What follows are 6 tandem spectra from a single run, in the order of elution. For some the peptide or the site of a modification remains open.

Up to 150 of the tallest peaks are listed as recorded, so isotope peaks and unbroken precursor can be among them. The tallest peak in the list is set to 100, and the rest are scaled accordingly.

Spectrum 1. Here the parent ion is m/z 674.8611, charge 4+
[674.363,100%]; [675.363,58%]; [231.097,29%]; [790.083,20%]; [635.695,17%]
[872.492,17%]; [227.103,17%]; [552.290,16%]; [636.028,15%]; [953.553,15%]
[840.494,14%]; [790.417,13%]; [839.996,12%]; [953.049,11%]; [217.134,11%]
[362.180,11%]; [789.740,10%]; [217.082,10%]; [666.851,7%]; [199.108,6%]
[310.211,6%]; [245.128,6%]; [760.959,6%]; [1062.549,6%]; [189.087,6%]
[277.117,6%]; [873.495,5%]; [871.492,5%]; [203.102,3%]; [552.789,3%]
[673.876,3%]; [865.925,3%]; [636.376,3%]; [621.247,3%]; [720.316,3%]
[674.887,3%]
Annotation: [(760.96, "y15^2"), (840.00, "y17^2"), (953.05, "y19^2"), (635.70, "y19^3"), (217.08, "b2"), (621.25, "b6"), (720.32, "b7"), (1062.55, "b21-17^2"), (189.09, "a2"), (310.21, "PIV internal"), (636.03, "y19^3 isotope"), (840.49, "y17^2 isotope"), (953.55, "y19^2 isotope")]
Proposed peptide: SEFEAGVAPESAATLRPDLAKPIVVGA picked at isotope +1
Est. probability: 60%
Close rivals: none
Measured neutral mass: 2695.415 Da (M+1 peak)

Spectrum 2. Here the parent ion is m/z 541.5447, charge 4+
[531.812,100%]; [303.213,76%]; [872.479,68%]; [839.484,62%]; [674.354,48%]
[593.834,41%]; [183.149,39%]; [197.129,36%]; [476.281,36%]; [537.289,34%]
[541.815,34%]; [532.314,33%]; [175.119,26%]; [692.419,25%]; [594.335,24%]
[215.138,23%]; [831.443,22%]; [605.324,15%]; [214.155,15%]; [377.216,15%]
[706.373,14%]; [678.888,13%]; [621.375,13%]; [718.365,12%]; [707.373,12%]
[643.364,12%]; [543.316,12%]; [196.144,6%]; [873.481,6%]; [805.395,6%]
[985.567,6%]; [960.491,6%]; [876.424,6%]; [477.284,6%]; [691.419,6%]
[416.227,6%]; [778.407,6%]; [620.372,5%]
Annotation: [(175.12, "y1"), (303.21, "y2"), (718.37, "y5"), (831.44, "y6"), (416.23, "y6^2"), (960.49, "y7"), (537.29, "y8^2"), (593.83, "y9^2"), (643.36, "y10^2"), (678.89, "y11^2"), (543.32, "b5"), (674.35, "b6"), (805.40, "b7"), (876.42, "b8"), (197.13, "LT-18 internal"), (215.14, "LT internal"), (594.34, "y9^2 isotope")]
Proposed peptide: KLTEAMMAVLLELHYDKR picked at isotope +2
Est. probability: 99%
Close rivals: none
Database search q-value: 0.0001
Measured neutral mass: 2162.150 Da (M+2 peak)

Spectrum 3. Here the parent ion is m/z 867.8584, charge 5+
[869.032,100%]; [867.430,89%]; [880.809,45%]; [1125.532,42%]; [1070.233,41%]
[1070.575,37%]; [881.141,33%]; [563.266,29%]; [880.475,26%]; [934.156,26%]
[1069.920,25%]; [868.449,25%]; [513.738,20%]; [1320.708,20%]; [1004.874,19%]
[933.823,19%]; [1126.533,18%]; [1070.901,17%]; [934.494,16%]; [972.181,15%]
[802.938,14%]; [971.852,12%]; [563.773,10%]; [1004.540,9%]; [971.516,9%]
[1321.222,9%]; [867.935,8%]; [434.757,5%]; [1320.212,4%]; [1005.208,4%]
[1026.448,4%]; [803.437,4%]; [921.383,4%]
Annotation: [(434.76, "y8^2"), (1320.21, "y25^2"), (880.48, "y25^3"), (933.82, "y26^3"), (971.52, "y27^3"), (1004.54, "y28^3"), (1069.92, "y30^3"), (513.74, "b9^2"), (1125.53, "b10"), (563.27, "b10^2"), (563.77, "b10^2 isotope"), (880.81, "y25^3 isotope"), (881.14, "y25^3 2nd isotope"), (934.16, "y26^3 isotope"), (934.49, "y26^3 2nd isotope"), (971.85, "y27^3 isotope"), (972.18, "y27^3 2nd isotope"), (1004.87, "y28^3 isotope"), (1005.21, "y28^3 2nd isotope"), (1126.53, "b10 isotope"), (1320.71, "y25^2 isotope")]
Proposed peptide: KVLHDSGC[+57.0215]EVPVVIC[+57.0215]PVGVDHIITNEVAPITDIRPAAGQR picked at isotope +3
Est. probability: 50%
Close rivals: KVLHDSGC[+57.0215]EVPVVIC[+57.0215]PVGVDHIITN[+0.9840]EVAPITDIRPAAGQR picked at isotope +2, 10%
Either deamidation, or the instrument picked a heavier isotope.
Measured neutral mass: 4334.256 Da (M+3 peak)

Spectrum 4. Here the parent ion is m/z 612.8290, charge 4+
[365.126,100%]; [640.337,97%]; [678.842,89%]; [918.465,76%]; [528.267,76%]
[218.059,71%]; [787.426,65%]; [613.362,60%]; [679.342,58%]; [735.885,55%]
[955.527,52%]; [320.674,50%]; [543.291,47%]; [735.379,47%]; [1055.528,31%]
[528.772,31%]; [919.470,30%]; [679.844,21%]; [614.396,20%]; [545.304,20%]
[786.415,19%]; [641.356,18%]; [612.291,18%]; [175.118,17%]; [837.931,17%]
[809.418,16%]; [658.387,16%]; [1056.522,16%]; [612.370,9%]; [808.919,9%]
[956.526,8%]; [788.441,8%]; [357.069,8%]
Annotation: [(175.12, "y1"), (640.34, "y6"), (320.67, "y6^2"), (543.29, "b5"), (955.53, "b8"), (956.53, "b8 isotope")]
Proposed peptide: ATVDRWLLPDGIEEVLPPEAAR picked at isotope +1
Est. probability: 60%
Close rivals: none
Measured neutral mass: 2447.287 Da (M+1 peak)

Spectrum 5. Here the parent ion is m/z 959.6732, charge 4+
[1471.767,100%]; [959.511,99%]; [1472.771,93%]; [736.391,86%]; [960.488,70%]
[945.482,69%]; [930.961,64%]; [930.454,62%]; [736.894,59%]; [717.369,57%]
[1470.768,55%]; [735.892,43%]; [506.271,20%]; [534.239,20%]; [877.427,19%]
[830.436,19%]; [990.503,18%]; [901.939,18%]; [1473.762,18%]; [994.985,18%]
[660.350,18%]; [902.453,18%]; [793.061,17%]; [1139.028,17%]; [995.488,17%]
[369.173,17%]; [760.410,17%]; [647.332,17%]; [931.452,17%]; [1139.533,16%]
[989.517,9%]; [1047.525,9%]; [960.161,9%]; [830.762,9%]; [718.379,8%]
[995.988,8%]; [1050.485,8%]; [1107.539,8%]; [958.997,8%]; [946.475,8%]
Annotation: [(506.27, "y4"), (901.94, "y16^2"), (930.45, "y17^2"), (994.99, "y18^2"), (1139.03, "y20^2"), (1050.49, "y19-17^2"), (930.96, "y17^2 isotope"), (995.49, "y18^2 isotope"), (995.99, "y18^2 2nd isotope"), (1139.53, "y20^2 isotope")]
Proposed peptide: GSDYIGDQDAIEYMC[+57.0215]QEGPAAVFELDHM[+15.9949]GLPFSR picked at isotope +1
Est. probability: 60%
Close rivals: none
Measured neutral mass: 3834.664 Da (M+1 peak)

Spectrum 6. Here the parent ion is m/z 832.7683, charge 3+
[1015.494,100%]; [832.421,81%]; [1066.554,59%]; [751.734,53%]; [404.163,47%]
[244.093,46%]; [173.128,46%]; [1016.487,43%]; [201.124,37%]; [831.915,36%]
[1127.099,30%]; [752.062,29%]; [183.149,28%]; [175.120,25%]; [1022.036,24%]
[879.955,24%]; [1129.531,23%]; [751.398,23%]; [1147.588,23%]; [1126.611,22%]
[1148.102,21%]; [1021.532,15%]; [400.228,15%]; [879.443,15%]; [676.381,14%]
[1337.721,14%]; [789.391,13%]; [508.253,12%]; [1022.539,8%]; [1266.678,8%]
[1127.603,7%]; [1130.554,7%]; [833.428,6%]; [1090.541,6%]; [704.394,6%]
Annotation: [(175.12, "y1"), (1066.55, "y10"), (1266.68, "y12"), (1337.72, "y13"), (879.44, "y16^2"), (1021.53, "y19^2"), (1126.61, "y21^2"), (751.40, "y21^3"), (244.09, "b2"), (751.73, "y21^3 isotope"), (752.06, "y21^3 2nd isotope"), (1022.04, "y19^2 isotope"), (1022.54, "y19^2 2nd isotope")]
Proposed peptide: DQPLNGLFC[+57.0215]LASLGAAHEALLER picked at isotope +1
Est. probability: 85%
Close rivals: DQPLN[+0.9840]GLFC[+57.0215]LASLGAAHEALLER, 5%
Either deamidation, or the instrument picked a heavier isotope.
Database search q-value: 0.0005
Measured neutral mass: 2495.283 Da (M+1 peak)

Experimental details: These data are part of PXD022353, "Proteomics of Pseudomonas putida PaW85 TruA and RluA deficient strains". The sample analysed here came from Pseudomonas putida KT2440. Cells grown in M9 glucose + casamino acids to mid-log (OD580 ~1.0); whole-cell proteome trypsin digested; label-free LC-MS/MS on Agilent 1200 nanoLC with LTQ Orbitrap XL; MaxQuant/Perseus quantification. The protease here was trypsin. MS/MS acquired on LTQ Orbitrap XL.